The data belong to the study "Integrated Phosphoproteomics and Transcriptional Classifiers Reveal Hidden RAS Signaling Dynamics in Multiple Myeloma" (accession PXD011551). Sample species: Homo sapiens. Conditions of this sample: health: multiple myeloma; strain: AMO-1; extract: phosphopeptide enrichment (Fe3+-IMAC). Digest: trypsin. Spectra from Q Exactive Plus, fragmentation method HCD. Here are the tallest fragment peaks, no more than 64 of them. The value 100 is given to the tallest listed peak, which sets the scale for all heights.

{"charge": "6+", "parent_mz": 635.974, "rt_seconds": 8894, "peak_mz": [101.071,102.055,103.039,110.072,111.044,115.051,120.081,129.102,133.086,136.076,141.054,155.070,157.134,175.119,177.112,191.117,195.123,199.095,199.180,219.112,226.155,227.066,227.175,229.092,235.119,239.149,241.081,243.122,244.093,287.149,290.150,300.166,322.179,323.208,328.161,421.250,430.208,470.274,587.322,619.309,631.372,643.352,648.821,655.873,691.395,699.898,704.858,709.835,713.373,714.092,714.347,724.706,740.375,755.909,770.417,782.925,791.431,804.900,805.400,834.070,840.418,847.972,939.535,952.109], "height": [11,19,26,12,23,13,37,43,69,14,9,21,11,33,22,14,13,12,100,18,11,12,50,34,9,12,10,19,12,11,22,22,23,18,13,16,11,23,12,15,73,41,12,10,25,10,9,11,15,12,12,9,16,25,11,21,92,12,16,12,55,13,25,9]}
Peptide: GGNVFAALIQDQS[Phospho]EEEEEEEKHPPKPAKPEKNR (prob. 0.90)
Monoisotopic mass: 3809.7898 Da
Intensity explained: 34%
Bond coverage: 9 of 32
Precursor neutral mass: 3809.800 Da
Annotation: {"175.119": "y1", "643.352": "y5", "322.179": "y5(2+)", "939.535": "y8", "470.274": "y8(2+)", "631.372": "y11(2+)", "421.250": "y11(3+)", "699.898": "y12(2+)", "724.706": "y18(3+)", "115.051": "b2", "229.092": "b3", "328.161": "b4", "691.395": "y12-NH3(2+)", "300.166": "a4", "290.150": "internal-FAA", "323.208": "internal-PPK", "101.071": "imm Q", "102.055": "imm E", "110.072": "imm H", "120.081": "imm F"}